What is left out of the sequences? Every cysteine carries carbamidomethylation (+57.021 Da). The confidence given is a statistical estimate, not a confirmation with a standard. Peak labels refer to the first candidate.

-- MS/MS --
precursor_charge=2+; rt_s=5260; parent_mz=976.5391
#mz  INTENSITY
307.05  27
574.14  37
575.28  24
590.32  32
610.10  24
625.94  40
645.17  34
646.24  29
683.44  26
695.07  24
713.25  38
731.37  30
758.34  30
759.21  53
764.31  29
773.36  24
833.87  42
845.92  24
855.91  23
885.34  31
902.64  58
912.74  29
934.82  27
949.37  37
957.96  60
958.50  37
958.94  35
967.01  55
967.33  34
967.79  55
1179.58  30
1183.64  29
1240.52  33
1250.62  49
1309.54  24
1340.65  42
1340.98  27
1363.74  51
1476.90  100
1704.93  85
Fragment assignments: 773.36 [y7]; 1340.65 [y12]; 1179.58 [b11]; 590.32 [b11^2+]; 1250.62 [b12]; 625.94 [b12^2+]; 1363.74 [b13]; 1476.90 [b14]; 1704.93 [b16]; 967.33 [precursor-H2O^2+]
Proposed peptides:
* EAAALRPEQNVAILLDTK	0.90
Modified residues: none | Monoisotopic mass: 1951.0738 Da | Precursor error: -5.2 ppm | Explained intensity: 32% | Backbone bonds with an ion: 6 of 17 | Source protein: Pyruvate kinase (AB1Y20_000413, A0AB34K904) | Protein positions: 83-100 | Protein's organism: Prymnesium parvum | Neutral mass: 1951.064 Da | Residues whose order the peaks leave open: E1-R6, P7-V11, L15-D16, T17-K18

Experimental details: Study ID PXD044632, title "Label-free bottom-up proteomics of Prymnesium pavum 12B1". The sample was taken from Prymnesium parvum. Cleavage enzyme: trypsin. Fragmentation was carried out by CID, with Orbitrap Fusion as the instrument. The fragment scans are low resolution (about ±0.5 m/z).